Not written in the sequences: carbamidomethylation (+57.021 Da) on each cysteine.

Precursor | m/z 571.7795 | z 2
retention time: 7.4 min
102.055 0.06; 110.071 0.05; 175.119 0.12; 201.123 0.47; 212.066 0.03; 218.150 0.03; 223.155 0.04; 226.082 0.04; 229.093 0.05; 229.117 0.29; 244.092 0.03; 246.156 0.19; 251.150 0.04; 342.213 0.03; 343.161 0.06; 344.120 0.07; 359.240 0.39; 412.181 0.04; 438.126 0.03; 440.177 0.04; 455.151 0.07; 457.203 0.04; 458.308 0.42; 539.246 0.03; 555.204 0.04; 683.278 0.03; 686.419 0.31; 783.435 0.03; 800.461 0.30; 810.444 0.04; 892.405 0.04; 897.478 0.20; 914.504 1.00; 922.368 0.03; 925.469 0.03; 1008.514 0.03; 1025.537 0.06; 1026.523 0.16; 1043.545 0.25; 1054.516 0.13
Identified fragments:
  218.150 y2 +AK
  892.405 y8
  251.150 b2 +HL
  683.278 b6
  201.123 y2-17
  223.155 a2
  102.055 Imm-E
  110.071 Imm-H
Candidate: HLDMADLEAK
Est. probability: 90%
Modified residues: none | Chemical formula: C48H79N13O17S | Calculated mass: 1141.5438 Da | Share of listed intensity explained: 14% | Precursor neutral mass: 1141.544 Da

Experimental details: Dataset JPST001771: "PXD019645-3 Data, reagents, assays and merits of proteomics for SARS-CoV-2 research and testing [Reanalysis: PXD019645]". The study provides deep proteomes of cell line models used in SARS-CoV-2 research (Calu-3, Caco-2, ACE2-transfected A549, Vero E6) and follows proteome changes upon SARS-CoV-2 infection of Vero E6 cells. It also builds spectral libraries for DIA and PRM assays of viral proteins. The peptides result from digestion with trypsin. The instrument used was Orbitrap Fusion Lumos.